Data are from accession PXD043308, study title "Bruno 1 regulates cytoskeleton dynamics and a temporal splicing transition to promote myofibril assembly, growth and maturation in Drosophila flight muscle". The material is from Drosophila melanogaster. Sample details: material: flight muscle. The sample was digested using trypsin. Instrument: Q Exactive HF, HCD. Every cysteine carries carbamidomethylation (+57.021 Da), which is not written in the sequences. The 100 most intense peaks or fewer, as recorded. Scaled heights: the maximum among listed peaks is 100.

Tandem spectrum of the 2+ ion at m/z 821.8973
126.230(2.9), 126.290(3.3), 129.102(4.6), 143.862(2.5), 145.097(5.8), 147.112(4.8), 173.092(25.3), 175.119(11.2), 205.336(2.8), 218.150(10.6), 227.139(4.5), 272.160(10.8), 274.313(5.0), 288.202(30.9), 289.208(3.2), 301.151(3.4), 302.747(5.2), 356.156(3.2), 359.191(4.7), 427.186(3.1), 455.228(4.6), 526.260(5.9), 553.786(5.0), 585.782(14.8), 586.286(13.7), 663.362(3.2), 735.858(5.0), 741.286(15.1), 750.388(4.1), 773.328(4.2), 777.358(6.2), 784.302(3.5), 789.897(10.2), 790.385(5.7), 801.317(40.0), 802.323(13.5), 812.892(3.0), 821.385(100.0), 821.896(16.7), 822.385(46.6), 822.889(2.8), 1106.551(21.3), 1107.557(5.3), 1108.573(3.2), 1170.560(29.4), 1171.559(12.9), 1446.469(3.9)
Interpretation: TAVSNPGEHSAM[Oxidation]QVAK
Estimated probability: 99%
Formula: C67H111N21O25S
Precursor error: +1.2 ppm
Intensity explained: 36%
Cleavages seen: 8 of 15
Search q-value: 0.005
Protein match: Small ribosomal subunit protein mS29 (mRpS29, Q9W253)
Order not shown by the fragments: T1-A2, P6-H9, A11-V14
Assigned peaks: 129.102: y1-H2O; 145.097: a2; 147.112: y1; 173.092: b2; 218.150: y2; 272.160: b3; 301.151: internal VSN; 356.156: internal SNPG; 359.191: b4; 455.228: b5-H2O; 553.786: y11-CH4SO^2; 585.782: y11^2; 586.286: y11^2 13C; 663.362: y6; 735.858: y14^2; 750.388: y7; 789.897: precursor-CH4SO^2; 812.892: precursor-H2O^2; 821.896: precursor^2; 1170.560: y11; 1171.559: y11 13C